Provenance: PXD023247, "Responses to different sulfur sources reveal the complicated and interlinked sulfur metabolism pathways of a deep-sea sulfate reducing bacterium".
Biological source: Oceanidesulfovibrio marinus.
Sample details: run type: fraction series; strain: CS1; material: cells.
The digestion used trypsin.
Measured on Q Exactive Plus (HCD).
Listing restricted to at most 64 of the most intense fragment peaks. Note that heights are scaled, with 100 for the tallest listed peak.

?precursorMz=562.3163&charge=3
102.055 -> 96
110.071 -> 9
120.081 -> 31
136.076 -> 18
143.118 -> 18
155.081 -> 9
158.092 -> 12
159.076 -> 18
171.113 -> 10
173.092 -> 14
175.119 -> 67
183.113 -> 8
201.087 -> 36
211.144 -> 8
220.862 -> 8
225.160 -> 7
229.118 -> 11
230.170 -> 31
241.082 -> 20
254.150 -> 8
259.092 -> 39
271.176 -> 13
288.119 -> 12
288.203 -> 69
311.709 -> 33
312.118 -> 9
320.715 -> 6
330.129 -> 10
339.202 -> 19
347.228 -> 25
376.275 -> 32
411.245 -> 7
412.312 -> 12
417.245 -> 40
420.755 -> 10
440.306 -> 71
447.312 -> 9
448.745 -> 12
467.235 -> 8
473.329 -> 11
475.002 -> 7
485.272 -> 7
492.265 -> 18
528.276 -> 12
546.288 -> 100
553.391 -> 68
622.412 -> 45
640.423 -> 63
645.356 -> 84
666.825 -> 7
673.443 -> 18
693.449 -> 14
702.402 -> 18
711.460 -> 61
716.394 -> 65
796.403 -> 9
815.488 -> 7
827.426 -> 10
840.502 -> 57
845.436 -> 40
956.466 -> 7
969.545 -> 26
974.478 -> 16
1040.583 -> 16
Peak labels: 175.119 (y1 +R) | 288.203 (y2 +I) | 417.245 (y3 +E) | 546.288 (y4 +E) | 645.356 (y5 +V) | 716.394 (y6 +A) | 845.436 (y7 +E) | 974.478 (y8 +E) | 440.306 (b2 +[TMT6plex]-PI) | 553.391 (b3 +I) | 640.423 (b4 +S) | 711.460 (b5 +A) | 840.502 (b6 +E) | 969.545 (b7 +E) | 1040.583 (b8 +A) | 158.092 (y1-NH3) | 271.176 (y2-NH3) | 528.276 (y4-H2O) | 827.426 (y7-H2O) | 956.466 (y8-H2O) | 622.412 (b4-H2O) | 693.449 (b5-H2O) | 412.312 (a2) | 143.118 (internal AV-CO) | 159.076 (internal SA) | 171.113 (internal AV) | 173.092 (internal AE-CO) | 201.087 (internal AE) | 229.118 (internal VE) | 241.082 (internal EE-H2O) | 259.092 (internal EE) | 288.119 (internal SAE) | 312.118 (internal AEE-H2O) | 330.129 (internal AEE) | 102.055 (immonium E) | 230.170 (tag ion)
Best hit: [TMT6plex]-PIISAEEAVEEIR (confident)
Modified residues: a TMT 6/10/11-plex tag on the N-terminus
Formula: C71[13C]4H126N17[15N]O25
Calculated mass: 1683.9246 Da
Error: +1.5 ppm
Explained intensity: 78%
Source protein: Riboflavin biosynthesis protein RibBA (ribBA, A0A6M4X8P4)
Species: Oceanidesulfovibrio marinus
Measured neutral mass: 1683.927 Da
Order taken from the database: P1-I2